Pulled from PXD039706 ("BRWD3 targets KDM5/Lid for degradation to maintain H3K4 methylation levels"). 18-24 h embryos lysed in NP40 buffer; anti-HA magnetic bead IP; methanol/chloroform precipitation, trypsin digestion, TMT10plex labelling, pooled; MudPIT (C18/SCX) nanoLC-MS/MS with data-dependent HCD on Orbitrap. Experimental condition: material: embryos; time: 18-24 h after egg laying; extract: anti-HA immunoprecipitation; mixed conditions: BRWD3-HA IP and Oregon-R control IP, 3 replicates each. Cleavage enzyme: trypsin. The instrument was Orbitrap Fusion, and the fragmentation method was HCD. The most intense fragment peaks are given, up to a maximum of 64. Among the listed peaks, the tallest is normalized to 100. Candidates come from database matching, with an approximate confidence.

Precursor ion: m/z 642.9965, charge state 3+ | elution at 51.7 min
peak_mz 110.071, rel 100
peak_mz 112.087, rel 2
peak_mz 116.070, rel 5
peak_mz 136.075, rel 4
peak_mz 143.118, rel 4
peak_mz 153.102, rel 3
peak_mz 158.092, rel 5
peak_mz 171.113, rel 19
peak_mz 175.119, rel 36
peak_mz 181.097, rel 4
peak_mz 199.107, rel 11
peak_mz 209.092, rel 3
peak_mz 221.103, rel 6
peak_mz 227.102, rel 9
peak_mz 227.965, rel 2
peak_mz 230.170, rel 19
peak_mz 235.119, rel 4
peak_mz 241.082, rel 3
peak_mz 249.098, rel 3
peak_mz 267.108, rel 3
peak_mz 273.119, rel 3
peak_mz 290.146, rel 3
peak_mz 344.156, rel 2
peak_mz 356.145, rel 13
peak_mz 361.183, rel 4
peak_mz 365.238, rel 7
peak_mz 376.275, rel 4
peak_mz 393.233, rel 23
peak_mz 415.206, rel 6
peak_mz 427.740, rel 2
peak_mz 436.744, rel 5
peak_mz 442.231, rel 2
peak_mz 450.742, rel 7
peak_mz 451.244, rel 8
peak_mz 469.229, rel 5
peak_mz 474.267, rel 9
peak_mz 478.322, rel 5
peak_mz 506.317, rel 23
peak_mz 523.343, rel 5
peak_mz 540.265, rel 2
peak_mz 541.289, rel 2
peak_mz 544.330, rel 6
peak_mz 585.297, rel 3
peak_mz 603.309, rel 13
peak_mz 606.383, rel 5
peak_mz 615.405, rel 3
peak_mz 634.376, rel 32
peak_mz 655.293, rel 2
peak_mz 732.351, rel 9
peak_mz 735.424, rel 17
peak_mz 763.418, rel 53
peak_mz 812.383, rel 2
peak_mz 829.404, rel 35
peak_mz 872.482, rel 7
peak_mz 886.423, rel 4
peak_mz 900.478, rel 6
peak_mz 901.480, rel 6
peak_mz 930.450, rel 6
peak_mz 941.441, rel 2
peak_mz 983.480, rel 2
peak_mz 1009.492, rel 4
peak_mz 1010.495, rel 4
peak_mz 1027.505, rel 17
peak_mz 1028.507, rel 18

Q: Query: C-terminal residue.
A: R = arginine.

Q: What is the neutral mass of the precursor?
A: 1925.968 Da, where the mass equals 3 times (m/z − 1.00728).

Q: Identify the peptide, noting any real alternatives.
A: (+229.16)-YIQEHPTPEELADR (99%)

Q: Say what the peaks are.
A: 175.119 -> y1, 290.146 -> y2, 361.183 -> y3, 181.097 -> y3^2+, 474.267 -> y4, 603.309 -> y5, 732.351 -> y6, 829.404 -> y7, 415.206 -> y7^2+, 930.450 -> y8, 1027.505 -> y9, 393.233 -> b1, 506.317 -> b2, 634.376 -> b3, 763.418 -> b4, 900.478 -> b5, 450.742 -> b5^2+, 158.092 -> y1-NH3, 273.119 -> y2-NH3, 344.156 -> y3-NH3, 585.297 -> y5-H2O, 812.383 -> y7-NH3, 1009.492 -> y9-H2O, 442.231 -> b5-NH3^2+, 365.238 -> a1, 478.322 -> a2, 606.383 -> a3, 735.424 -> a4, 872.482 -> a5, 171.113 -> internal PT-CO, 199.107 -> internal PT, 209.092 -> internal PE-H2O, 227.102 -> internal PE, 235.119 -> internal HP, 249.098 -> internal EH-H2O, 267.108 -> internal EH, 356.145 -> internal PEE, 469.229 -> internal PEEL, 540.265 -> internal PEELA, 655.293 -> internal PEELAD, 110.071 -> imm. H, 112.087 -> imm. R-NH3, 136.075 -> imm. Y, 230.170 -> intact tag, 451.244 -> b5^2+ iso1, 901.480 -> b5 iso1, 1010.495 -> y9-H2O iso1, 1028.507 -> y9 iso1

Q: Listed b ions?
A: b1, b2, b3, b4 and b5.

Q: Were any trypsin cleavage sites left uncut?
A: None were missed.